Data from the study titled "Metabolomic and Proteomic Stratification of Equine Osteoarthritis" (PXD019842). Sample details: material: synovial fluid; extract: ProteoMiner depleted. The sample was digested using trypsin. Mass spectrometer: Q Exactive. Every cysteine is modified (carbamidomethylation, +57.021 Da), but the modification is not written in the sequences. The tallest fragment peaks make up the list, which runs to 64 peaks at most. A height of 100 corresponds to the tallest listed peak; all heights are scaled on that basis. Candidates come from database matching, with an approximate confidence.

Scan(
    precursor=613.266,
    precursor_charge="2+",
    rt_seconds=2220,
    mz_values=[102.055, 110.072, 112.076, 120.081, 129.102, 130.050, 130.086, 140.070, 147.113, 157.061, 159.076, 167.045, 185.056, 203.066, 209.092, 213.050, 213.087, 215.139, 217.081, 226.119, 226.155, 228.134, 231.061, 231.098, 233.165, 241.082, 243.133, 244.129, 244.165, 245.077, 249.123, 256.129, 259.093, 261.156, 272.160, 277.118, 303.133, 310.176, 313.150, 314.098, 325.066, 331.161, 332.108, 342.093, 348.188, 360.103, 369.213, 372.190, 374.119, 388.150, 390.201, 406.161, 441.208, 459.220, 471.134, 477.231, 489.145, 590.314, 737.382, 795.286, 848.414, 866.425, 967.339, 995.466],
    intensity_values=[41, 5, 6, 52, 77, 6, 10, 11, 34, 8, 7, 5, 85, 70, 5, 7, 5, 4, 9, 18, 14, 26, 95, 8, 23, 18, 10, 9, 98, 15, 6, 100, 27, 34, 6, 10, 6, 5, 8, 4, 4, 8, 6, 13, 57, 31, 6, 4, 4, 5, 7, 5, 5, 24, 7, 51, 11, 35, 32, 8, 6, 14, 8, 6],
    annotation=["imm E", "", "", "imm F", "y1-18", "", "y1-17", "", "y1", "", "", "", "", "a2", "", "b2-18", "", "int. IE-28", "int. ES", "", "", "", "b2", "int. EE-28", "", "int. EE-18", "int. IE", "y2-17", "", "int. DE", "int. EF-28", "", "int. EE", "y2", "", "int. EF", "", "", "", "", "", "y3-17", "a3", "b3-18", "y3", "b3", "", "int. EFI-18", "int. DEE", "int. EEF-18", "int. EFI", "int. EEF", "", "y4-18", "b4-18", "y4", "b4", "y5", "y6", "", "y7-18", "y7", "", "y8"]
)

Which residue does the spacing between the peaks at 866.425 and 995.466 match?
The interval measures 129.041 and matches glutamate (E), residue mass 129.043.

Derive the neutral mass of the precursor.
The expression (m/z − 1.00728) × 2 evaluates to 1224.517 Da.

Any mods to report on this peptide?
No.

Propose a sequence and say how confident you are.
DDEEFIESNK
Estimated confidence: confident
Not ruled out: none in contention

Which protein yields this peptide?
Ceruloplasmin (CP, F6PQ46), residues 946 to 955.

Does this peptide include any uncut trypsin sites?
None present.

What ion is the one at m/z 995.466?
For m/z 995.466, the assignment is y8: the last 8 residues (EEFIESNK), charge 1+.

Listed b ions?
b2, b3 and b4.